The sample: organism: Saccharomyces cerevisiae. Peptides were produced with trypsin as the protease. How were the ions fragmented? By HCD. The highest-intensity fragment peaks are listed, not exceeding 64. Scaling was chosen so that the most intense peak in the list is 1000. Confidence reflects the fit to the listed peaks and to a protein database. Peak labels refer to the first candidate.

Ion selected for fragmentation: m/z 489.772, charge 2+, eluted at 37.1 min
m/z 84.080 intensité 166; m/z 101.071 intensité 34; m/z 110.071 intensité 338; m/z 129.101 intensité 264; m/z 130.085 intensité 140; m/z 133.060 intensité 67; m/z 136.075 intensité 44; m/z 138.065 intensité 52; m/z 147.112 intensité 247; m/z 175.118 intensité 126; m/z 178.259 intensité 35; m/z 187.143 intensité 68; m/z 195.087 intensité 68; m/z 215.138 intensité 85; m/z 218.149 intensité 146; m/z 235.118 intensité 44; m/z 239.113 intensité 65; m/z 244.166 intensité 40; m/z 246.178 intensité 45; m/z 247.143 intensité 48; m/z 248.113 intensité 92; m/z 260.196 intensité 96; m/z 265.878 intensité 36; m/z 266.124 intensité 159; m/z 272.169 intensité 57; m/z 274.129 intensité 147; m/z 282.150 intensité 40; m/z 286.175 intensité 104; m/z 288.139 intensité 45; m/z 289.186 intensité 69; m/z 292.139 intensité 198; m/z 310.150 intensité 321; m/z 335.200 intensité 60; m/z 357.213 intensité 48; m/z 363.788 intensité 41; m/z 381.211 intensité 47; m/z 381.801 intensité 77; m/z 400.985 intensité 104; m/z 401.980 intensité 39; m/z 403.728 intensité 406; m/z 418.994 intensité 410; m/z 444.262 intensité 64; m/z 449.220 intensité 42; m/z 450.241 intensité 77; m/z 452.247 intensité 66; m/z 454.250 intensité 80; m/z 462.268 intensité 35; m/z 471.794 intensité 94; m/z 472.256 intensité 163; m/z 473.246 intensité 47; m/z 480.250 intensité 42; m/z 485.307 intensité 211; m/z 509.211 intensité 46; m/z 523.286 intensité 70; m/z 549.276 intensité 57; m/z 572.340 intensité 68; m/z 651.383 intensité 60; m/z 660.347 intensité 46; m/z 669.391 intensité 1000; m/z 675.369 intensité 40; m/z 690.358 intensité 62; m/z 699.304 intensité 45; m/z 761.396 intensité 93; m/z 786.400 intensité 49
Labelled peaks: 147.112 -> y1, 218.149 -> y2, 289.186 -> y3, 485.307 -> y5, 572.340 -> y6, 669.391 -> y7, 335.200 -> y7++, 403.728 -> y8++, 454.250 -> y9++, 310.150 -> b3, 690.358 -> b7, 761.396 -> b8, 129.101 -> y1-H2O, 130.085 -> y1-NH3, 651.383 -> y7-H2O, 292.139 -> b3-H2O, 235.118 -> internal HP, 239.113 -> internal TH, 381.211 -> internal PSPV, 452.247 -> internal PSPVA, 523.286 -> internal PSPVAA, 84.080 -> immonium K-NH3, 110.071 -> immonium H
Putative peptide: ATHPSPVAAK - 0.99
PTMs: none
Backbone bonds with an ion: 8 of 9
Specificity: one end was not made by the enzyme
Residues the ladder does not order: P6-V7